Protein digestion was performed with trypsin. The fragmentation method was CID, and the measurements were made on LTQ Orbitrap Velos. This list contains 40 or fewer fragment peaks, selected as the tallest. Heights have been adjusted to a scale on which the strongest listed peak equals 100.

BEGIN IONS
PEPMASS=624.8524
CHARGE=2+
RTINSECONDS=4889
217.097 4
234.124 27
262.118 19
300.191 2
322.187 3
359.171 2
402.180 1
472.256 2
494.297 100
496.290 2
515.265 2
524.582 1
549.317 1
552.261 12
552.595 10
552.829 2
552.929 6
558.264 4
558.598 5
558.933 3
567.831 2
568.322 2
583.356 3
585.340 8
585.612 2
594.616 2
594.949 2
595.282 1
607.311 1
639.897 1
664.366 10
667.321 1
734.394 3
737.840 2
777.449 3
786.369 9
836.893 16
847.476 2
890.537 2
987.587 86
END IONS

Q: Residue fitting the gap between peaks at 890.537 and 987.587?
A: The observed gap, 97.050, agrees with the residue mass of proline (P), 97.053.

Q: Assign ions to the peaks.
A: 664.37 -> y6; 777.45 -> y7 +I; 890.54 -> y8 +I; 987.59 -> y9 +P; 494.30 -> y9++; 567.83 -> y10++ +F; 262.12 -> b2 +NF; 359.17 -> b3 +P; 472.26 -> b4 +I; 585.34 -> b5 +I; 234.12 -> a2

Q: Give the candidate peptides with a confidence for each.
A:
1) NFPIIPISGYK: 0.99

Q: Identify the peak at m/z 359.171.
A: The signal at m/z 359.171 corresponds to b3, namely the first 3 residues (NFP), charge 1+.

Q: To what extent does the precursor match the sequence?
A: Error -0.9 ppm vs. calculated m/z 624.8530.